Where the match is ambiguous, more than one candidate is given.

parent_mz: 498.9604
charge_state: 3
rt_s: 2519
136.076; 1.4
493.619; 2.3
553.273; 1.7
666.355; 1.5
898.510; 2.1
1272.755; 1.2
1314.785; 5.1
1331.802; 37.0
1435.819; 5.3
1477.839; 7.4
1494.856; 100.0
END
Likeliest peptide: RRIKQFLQSRY (low)
Observed mass: 1493.859 Da
Peaks accounted for: prec = 1494.86, y4 = 553.27, y5 = 666.36, Y immonium = 136.08

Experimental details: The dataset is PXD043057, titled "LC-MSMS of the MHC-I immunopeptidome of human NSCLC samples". Sample from Homo sapiens. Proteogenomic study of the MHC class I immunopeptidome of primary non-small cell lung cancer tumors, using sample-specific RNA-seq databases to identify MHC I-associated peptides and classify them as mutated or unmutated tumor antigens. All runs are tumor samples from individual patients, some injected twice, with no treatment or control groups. The sample: material: lung tumor tissue; clinical group: non-small cell lung carcinoma; extract: MHC class I immunoprecipitation (W6/32), eluted peptides. Measurement was carried out with no protease digestion. Acquisition was done on orbitrap.